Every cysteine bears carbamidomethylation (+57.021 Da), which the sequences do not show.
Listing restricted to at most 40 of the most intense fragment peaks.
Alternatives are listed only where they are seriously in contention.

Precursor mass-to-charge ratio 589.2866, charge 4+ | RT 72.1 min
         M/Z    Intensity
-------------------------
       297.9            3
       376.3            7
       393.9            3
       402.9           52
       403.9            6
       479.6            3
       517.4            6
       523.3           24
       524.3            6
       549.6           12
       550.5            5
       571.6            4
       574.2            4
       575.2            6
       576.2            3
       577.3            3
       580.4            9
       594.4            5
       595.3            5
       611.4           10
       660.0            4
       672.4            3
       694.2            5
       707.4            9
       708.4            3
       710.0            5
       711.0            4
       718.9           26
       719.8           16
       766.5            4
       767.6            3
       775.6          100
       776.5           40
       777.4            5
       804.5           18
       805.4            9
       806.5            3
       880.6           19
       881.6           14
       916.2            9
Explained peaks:
376.3	y3 +TQK
523.3	y4 +F
594.4	y5 +A
707.4	y6 +L
804.5	y7 +P
402.9	y7²⁺
718.9	b13²⁺
775.6	b14²⁺ +L
880.6	b16²⁺ +PL
916.2	b17²⁺ +A
611.4	b17³⁺
577.3	y5-NH3
524.3	y4 iso1
708.4	y6 iso1
805.4	y7 iso1
Peptide: KGDTFSCM(ox)VGHEALPLAFTQK via the M+1 peak
Conf.: 85%
Alternative assignments: nothing close
Elemental formula: C103H161N27O32S2
Theoretical neutral mass: 2352.1242 Da
Matched intensity: 63%
Bond coverage: 6 of 20
Protein match: Immunoglobulin heavy constant alpha 1 (IGHA1, P01876)
Organism: Homo sapiens
Measured neutral mass: 2353.117 Da (M+1 peak)
Order not shown by the fragments: K1-A13, T19-K21

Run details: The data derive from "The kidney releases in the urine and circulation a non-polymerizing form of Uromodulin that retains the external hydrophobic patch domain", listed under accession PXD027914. The material is from Homo sapiens. Sample conditions: method: Orbitrap Fusion Lumos, trypsin digest, CID. Digestion: trypsin. Fragmentation type: CID. Expect fragment mass errors of up to 0.5 m/z.